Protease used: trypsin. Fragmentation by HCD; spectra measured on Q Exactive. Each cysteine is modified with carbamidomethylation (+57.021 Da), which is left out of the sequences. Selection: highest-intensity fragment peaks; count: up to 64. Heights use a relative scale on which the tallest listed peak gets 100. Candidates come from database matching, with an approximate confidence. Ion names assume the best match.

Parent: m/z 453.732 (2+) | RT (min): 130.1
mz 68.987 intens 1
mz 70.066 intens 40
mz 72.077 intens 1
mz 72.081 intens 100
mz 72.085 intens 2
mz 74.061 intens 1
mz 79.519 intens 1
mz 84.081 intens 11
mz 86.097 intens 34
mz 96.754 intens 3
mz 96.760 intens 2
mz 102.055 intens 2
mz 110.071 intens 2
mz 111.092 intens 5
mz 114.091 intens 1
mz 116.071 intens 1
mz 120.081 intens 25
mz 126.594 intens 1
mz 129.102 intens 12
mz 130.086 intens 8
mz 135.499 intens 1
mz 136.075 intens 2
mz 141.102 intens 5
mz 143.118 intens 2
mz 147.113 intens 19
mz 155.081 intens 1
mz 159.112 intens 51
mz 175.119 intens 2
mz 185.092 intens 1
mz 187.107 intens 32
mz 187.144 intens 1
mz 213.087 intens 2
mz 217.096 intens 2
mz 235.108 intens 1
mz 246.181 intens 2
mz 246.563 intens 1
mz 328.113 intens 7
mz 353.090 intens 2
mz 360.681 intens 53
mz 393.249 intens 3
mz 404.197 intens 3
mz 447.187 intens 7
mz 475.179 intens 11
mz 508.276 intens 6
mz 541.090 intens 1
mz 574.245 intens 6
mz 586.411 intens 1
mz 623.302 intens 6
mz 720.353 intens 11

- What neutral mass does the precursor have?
  In daltons, 905.449, from (m/z − 1.00728) × 2.

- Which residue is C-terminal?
  K, that is, lysine.

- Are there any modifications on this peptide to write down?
  No, none to report.

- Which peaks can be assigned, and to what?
  147.113 -> y1, 246.181 -> y2, 393.249 -> y3, 508.276 -> y4, 623.302 -> y5, 720.353 -> y6, 360.681 -> y6++, 404.197 -> y7++, 187.107 -> b2, 129.102 -> y1-H2O, 130.086 -> y1-NH3, 159.112 -> a2, 185.092 -> int(SP), 213.087 -> int(PD), 328.113 -> int(PDD), 475.179 -> int(PDDF), 574.245 -> int(PDDFV), 70.066 -> immonium P, 72.081 -> immonium V, 84.081 -> immonium K-NH3, 120.081 -> immonium F

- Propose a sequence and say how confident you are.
  VSPDDFVK
Chance of being right: 99%

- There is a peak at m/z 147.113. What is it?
  The ion y1 accounts for m/z 147.113: the last residue (K), charge 1+.